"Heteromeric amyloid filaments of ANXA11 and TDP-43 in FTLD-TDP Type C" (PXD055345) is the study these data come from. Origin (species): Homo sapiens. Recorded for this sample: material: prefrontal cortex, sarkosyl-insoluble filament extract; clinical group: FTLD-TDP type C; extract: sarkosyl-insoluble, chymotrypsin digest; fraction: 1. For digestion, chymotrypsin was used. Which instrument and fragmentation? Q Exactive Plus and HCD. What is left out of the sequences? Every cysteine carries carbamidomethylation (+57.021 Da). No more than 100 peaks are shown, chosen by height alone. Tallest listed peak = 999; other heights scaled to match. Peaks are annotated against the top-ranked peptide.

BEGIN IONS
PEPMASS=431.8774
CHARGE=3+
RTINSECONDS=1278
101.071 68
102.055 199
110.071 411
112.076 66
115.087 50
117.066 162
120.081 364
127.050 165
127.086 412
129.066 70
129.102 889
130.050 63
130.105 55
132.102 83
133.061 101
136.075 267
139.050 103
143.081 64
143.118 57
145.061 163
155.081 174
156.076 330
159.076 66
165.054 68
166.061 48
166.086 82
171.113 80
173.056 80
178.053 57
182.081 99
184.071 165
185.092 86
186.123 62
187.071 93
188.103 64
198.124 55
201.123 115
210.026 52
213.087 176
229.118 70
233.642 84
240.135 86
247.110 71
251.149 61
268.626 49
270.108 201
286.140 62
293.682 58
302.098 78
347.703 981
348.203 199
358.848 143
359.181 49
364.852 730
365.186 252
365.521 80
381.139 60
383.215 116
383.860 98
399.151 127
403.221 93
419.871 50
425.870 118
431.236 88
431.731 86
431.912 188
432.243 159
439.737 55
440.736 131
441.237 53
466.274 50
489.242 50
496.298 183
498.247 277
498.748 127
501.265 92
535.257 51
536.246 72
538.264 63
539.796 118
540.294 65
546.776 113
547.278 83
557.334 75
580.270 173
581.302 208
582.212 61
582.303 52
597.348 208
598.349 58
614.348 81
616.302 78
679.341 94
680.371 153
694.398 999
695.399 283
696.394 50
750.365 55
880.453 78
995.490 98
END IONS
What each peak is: y1 +H at 156.076; y3 +RA at 383.215; y4 +I at 496.298; y5 +T at 597.348; y6 +P at 694.398; y6^2 at 347.703; y8 +GE at 880.453; y8^2 at 440.736; y9 +D at 995.490; y9^2 at 498.247; y10^2 +P at 546.776; y10^3 at 364.852; y11^3 +G at 383.860; b2 +GS at 145.061; y4-NH3^2 at 240.135; y7-H2O^2 at 403.221; y9-H2O^2 at 489.242; y10-NH3^2 at 538.264; b2-H2O at 127.050; b3-H2O at 184.071; b7-H2O at 582.212; a2 at 117.066; p-H2O^3 at 425.870; int GPD at 270.108; int DGE at 302.098; int PDGE at 399.151; int EPTI at 441.237; imm. E at 102.055; imm. H at 110.071; y6^2 iso1 at 348.203; y10^3 iso1 at 365.186; y10^3 iso2 at 365.521; y9^2 iso1 at 498.748; y10^2 iso1 at 547.278; y5 iso1 at 598.349; y6 iso1 at 695.399
Ranking:
* GSGPDGEPTIRAH, 99%
PTMs: none
Calculated monoisotopic mass: 1292.6109 Da
Intensity explained: 52%
Bond coverage: 9 of 12
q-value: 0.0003
Protein match: Protein kinase C gamma type (PRKCG, P05129)
Species: Homo sapiens
Precursor neutral mass: 1292.610 Da
Order taken from the database: G1-S2, G6-E7, R11-A12